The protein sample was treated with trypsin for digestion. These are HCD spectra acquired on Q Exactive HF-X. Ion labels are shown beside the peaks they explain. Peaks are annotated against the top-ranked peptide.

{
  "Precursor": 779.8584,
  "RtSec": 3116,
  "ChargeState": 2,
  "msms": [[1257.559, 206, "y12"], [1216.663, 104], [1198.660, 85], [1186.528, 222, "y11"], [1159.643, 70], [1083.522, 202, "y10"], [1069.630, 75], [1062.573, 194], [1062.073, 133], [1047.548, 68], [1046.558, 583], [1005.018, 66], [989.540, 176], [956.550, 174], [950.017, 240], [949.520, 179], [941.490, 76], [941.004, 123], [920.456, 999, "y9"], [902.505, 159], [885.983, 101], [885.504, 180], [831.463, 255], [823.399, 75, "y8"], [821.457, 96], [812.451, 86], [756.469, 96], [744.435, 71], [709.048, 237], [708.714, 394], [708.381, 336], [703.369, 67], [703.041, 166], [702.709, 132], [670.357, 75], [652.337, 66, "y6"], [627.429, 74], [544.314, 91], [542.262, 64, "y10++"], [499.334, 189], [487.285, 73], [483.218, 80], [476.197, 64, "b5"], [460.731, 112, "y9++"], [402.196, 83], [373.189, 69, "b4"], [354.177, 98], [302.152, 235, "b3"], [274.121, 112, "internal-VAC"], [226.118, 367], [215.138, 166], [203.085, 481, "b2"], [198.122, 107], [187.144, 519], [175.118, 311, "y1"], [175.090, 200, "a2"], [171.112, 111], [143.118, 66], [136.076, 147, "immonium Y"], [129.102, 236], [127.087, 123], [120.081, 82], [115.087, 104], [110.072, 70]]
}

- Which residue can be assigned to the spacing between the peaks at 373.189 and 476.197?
  Difference 103.008, in line with cysteine (C) (residue mass 103.009).

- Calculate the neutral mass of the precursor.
  The value is 1557.702 Da, the product of (m/z − 1.00728) and 2.

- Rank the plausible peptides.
  * AMVACYPGNGTGYVR - 99%
Likely interfering peptide: TLPQQESLEIELAEEKPVKR, 3+, precursor 779.76. Ions: b2 at 215.138; y4 at 499.334; y5 at 627.429; y6 at 756.469; y8 at 956.550; y9 at 1069.630